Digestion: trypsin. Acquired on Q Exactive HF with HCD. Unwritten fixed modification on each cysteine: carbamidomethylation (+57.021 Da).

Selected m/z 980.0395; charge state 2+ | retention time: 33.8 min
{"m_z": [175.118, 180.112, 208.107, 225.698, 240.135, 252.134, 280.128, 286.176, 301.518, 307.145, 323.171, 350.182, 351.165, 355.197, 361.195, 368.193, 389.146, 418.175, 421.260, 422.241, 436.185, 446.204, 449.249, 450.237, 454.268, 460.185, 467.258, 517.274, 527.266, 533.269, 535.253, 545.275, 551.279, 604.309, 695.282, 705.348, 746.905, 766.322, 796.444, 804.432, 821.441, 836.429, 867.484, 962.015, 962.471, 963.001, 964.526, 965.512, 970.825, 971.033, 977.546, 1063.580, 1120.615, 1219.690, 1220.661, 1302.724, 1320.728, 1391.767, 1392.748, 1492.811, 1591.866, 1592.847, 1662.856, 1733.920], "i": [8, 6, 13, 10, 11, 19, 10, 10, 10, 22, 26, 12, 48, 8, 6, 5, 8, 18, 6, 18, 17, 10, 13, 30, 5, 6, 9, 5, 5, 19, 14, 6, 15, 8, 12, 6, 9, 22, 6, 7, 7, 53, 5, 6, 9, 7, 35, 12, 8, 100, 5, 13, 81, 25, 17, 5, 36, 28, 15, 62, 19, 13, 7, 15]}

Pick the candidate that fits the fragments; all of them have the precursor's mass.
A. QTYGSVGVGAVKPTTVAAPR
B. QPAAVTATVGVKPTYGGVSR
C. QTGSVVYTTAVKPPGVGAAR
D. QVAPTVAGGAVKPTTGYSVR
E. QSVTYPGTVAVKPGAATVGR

Candidate B: QPAAVTATVGVKPTYGGVSR. b and y ion matches: 1 for A, 15 for B, 2 for C, 1 for D and 1 for E.

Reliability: near certain
Identified fragments: 175.118: y_1, 208.107: b_2-H2O, 240.135: int PAA, 280.128: b_3-NH3, 350.182: b_4-H2O, 351.165: b_4-NH3, 368.193: b_4, 449.249: b_5-H2O, 450.237: b_5-NH3, 467.258: b_5, 551.279: b_6-NH3, 746.905: y_15++, 796.444: y_16++, 821.441: b_9-H2O, 836.429: y_8, 867.484: y_18++, 964.526: y_9, 971.033: precursor-H2O++, 977.546: b_11-H2O, 1063.580: y_10, 1120.615: y_11, 1219.690: y_12, 1302.724: y_13-H2O, 1320.728: y_13, 1391.767: y_14, 1492.811: y_15, 1591.866: y_16